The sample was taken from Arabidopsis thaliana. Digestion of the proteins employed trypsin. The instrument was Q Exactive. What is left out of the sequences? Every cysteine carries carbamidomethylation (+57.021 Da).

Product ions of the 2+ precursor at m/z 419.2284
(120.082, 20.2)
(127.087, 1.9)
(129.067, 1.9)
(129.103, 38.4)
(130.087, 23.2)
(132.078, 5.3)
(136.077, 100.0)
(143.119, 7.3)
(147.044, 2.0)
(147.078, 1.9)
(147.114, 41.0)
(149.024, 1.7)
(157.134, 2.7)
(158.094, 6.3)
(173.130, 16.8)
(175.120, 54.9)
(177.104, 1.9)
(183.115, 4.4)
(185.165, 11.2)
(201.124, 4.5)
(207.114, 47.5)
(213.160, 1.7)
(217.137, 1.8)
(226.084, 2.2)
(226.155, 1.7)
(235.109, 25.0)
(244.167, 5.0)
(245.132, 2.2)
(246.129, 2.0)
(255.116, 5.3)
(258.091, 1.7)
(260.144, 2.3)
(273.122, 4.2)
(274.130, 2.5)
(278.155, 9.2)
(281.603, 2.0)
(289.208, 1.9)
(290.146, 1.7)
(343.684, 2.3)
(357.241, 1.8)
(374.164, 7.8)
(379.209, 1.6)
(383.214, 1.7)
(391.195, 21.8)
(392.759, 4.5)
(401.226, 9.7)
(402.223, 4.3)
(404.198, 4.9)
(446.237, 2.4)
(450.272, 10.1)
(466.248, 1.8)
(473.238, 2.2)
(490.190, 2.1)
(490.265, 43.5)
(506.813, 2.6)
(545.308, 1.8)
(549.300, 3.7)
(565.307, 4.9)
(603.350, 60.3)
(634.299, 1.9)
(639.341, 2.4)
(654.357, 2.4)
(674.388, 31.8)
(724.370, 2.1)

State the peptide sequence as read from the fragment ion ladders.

The 2+ precursor at m/z 419.2284 corresponds to a neutral mass of 836.442 Da.

y series (read from the C-terminus; start 19.018, water plus a proton):
y1 175.120: +156.102 = R
y2 290.146: +115.026 = D
y3 391.195: +101.049 = T
y4 490.265: +99.070 = V
y5 603.350: +113.085 = L/I
y6 674.388: +71.038 = A
From the last y ion to the intact peptide (MH+): 163.06 = Y

Result: YAIVTDR, 836.439 Da (calculated). The mass differences alone cannot distinguish L from I.

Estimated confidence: 0.99
What each peak is:
136.077  Y immonium
603.350  y5
175.120  y1
207.114  a2
490.265  y4
674.388  y6
235.109  b2
391.195  y3
173.130  int. VT-28
185.165  int. IV-28
158.094  y1-17
201.124  int. VT
183.115  int. VT-18
273.122  y2-17
473.238  y4-17
290.146  y2
213.160  int. IV